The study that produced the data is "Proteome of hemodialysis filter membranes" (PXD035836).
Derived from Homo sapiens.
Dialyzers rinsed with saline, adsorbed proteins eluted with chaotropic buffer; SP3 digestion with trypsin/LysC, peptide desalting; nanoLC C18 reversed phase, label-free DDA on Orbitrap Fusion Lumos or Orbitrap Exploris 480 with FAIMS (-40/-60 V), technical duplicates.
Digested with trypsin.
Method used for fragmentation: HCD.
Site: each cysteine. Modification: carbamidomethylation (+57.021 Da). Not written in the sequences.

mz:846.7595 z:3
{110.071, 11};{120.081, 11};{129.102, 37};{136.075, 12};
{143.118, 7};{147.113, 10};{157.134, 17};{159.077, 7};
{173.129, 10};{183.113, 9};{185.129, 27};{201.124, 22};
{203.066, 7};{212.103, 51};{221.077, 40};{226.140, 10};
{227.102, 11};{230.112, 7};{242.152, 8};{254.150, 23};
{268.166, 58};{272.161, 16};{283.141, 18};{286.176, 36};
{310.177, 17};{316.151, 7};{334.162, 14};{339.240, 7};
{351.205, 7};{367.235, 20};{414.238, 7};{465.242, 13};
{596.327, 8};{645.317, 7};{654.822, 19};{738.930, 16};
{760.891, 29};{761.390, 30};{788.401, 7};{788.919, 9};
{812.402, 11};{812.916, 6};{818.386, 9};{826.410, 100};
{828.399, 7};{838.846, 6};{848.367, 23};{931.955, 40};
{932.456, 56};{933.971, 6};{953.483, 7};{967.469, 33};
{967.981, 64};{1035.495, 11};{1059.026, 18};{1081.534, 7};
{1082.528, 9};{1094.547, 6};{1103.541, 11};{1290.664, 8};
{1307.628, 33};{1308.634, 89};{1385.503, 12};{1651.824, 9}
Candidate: KVADALTNAVAHVDDMPNALSALSD
Reliability: 90%
Chemical formula: C107H176N30O39S; Error: +5.3 ppm; Bond coverage: 8 of 24; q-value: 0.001; Protein's organism: Homo sapiens; Specificity: one end was not made by the enzyme; Residues whose order the peaks leave open: K1-D4, A5-H12, V13-D15, P17-N18, L20-A22, S24-D25
Peak identities: immonium H = 110.071, y2-H2O = 203.066, y2 = 221.077, AVA internal = 242.152, ALS-H2O internal = 254.150, ALT-H2O internal = 268.166, ALS internal = 272.161, PNA internal = 283.141, ALT internal = 286.176, y3-H2O = 316.151, y3 = 334.162, b4 = 414.238, b12++ = 596.327, b15++ = 760.891, b15++ isotope = 761.390, b16++ = 826.410, b18++ = 931.955, b18++ isotope = 932.456, b19++ = 967.469, b21-NH3++ = 1059.026, b22-NH3++ = 1094.547, b16 = 1651.824